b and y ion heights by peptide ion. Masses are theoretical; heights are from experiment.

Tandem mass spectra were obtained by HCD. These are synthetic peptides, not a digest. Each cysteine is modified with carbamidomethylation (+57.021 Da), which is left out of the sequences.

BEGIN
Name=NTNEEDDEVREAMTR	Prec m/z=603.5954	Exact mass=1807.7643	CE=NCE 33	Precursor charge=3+
Peak m/z	Rel. Int.	Annotation
175.119	20	y1+
216.098	21	b2+
276.167	3	y2+
330.141	1	b3+
382.198	7	y6++
407.207	3	y3+
431.732	25	y7++
478.244	9	y4+
496.253	31	y8++
553.767	40	y9++
607.287	5	y5+
611.280	53	y10++
675.801	43	y11++
740.323	52	y12++
797.344	100	y13++
847.868	10	y14++
END

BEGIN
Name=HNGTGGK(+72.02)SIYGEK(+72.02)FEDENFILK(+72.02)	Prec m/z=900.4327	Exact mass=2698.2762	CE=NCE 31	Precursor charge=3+
Peak m/z	Rel. Int.	Annotation
110.071	46	y1++
155.069	20	b3++
252.109	16	b2+
309.131	1	b3+
362.672	11	b7++
406.188	11	b8++
410.178	14	b4+
462.730	4	b9++
467.200	3	b5+
524.221	26	b6+
544.262	1	b10++
572.773	7	b11++
637.294	7	b12++
724.337	100	b7+
778.380	13	y11++
806.891	1	y12++
811.369	71	b8+
888.422	21	y13++
924.453	90	b9+
950.483	11	y7+
1079.526	7	y8+
1087.517	51	b10+
1088.538	20	y16++
1144.538	53	b11+
1145.560	20	y18++
1184.540	3	b20++
1226.594	10	y9+
1273.581	9	b12+
1426.710	10	y10+
1612.774	19	y12+
1775.837	12	y13+
1888.922	5	y14+
END

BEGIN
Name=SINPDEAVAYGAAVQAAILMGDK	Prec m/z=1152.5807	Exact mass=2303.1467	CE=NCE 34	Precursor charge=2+
Peak m/z	Rel. Int.	Annotation
147.113	23	y1+
201.123	41	b2+
262.140	12	y2+
315.166	29	b3+
319.161	50	y3+
450.202	72	y4+
563.286	100	y5+
656.289	12	b6+
676.370	64	y6+
727.326	17	b7+
747.407	45	y7+
818.444	47	y8+
826.394	7	b8+
946.503	49	y9+
1045.571	33	y10+
1116.608	35	y11+
1187.645	21	y12+
1244.667	81	y13+
1407.730	61	y14+
1478.767	74	y15+
1577.836	21	y16+
1648.873	11	y17+
END

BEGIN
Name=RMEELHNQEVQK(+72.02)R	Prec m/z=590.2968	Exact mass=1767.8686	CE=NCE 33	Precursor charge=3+
Peak m/z	Rel. Int.	Annotation
175.119	22	y1+
209.099	2	b3++
375.235	9	y2+
398.692	49	b6++
417.191	9	b3+
455.714	45	b7++
487.257	2	y7++
503.294	25	y3+
519.743	25	b8++
546.234	57	b4+
555.786	16	y8++
584.264	21	b9++
602.362	45	y4+
612.328	7	y9++
633.798	8	b10++
659.318	100	b5+
697.828	4	b11++
731.405	49	y5+
741.371	5	y11++
796.377	28	b6+
806.891	3	y12++
859.463	41	y6+
910.420	5	b7+
973.506	65	y7+
1110.565	4	y8+
END

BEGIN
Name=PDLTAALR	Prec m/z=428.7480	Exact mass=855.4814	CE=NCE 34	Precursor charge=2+
Peak m/z	Rel. Int.	Annotation
175.119	45	y1+
213.087	73	b2+
288.203	9	y2+
326.171	7	b3+
359.240	10	y3+
427.219	2	b4+
430.277	31	y4+
531.325	62	y5+
569.293	1	b6+
644.409	72	y6+
759.436	100	y7+
END

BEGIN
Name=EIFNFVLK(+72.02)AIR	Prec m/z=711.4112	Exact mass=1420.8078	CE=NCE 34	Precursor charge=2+
Peak m/z	Rel. Int.	Annotation
175.119	56	y1+
243.134	50	b2+
288.203	18	y2+
359.240	33	y3+
504.245	10	b4+
559.356	42	y4+
672.440	100	y5+
771.509	88	y6+
918.577	62	y7+
1032.620	67	y8+
1179.688	66	y9+
END

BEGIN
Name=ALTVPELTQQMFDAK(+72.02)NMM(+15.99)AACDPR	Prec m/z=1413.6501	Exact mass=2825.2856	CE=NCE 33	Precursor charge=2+
Peak m/z	Rel. Int.	Annotation
175.119	9	y1+
185.128	8	b2+
272.172	100	y2+
286.176	16	b3+
385.245	2	b4+
END

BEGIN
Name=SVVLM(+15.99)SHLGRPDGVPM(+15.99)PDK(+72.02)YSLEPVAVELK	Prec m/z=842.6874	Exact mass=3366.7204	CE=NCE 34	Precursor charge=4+
Peak m/z	Rel. Int.	Annotation
147.113	12	y1+
187.108	16	b2+
260.197	15	y2+
286.176	16	b3+
378.237	17	y7++
389.239	14	y3+
399.260	4	b4+
488.308	11	y4+
548.800	3	b10++
559.345	24	y5+
658.413	7	y6+
683.351	13	b13++
732.885	42	b14++
755.466	100	y7+
770.387	3	b7+
781.411	6	b15++
781.919	5	y13++
830.446	3	y14++
854.929	48	b16++
883.471	8	b8+
884.509	37	y8+
912.474	3	y24+++
960.969	33	b18++
997.593	29	y9+
1061.027	21	b19++
1084.625	54	y10+
1096.593	10	b10+
1142.559	7	b20++
1242.617	5	b22++
1247.688	24	y11+
1308.673	6	b12+
1447.804	4	y12+
1464.763	24	b14+
END